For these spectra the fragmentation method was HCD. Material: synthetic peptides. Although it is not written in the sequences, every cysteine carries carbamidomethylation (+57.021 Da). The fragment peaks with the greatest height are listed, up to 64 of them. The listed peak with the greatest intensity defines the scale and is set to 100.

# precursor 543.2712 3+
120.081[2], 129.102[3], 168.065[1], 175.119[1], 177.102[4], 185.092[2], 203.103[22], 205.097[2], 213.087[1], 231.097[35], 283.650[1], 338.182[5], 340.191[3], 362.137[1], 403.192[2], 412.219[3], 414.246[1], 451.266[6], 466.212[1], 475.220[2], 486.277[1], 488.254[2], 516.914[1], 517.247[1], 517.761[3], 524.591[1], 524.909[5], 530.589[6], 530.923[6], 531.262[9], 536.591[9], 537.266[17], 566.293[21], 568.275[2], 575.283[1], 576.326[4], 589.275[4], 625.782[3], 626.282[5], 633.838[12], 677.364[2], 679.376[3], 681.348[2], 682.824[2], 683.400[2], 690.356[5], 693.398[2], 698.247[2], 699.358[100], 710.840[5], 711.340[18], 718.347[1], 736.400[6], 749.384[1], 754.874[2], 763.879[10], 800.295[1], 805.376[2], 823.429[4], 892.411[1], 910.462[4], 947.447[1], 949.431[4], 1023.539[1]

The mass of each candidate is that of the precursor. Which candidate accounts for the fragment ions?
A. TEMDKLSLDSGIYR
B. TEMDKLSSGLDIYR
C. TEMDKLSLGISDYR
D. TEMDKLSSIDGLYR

The answer is B. Matching b and y ions: 18 for A, 25 for B, 15 for C and 19 for D.

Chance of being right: 0.99
Matched peaks: y1 +R at 175.119, y2 +Y at 338.182, y3 +I at 451.266, y4 +D at 566.293, y4++ at 283.650, y5 +L at 679.376, y5++ at 340.191, y6 +G at 736.400, y7 +S at 823.429, y7++ at 412.219, y8 +S at 910.462, y9 +L at 1023.539, y10++ +K at 576.326, y11++ +D at 633.838, y12++ +M at 699.358, y13++ +E at 763.879, b2 +TE at 231.097, b3 +M at 362.137, b6 +DKL at 718.347, b7 +S at 805.376, b7++ at 403.192, b8 +S at 892.411, b9 +G at 949.431, b9++ at 475.220, b11++ +LD at 589.275, y12-H2O++ at 690.356, y13-H2O++ at 754.874, b2-H2O at 213.087, b9-H2O++ at 466.212, a2 at 203.103, parent-H2O+++ at 537.266, internal-MDKL at 488.254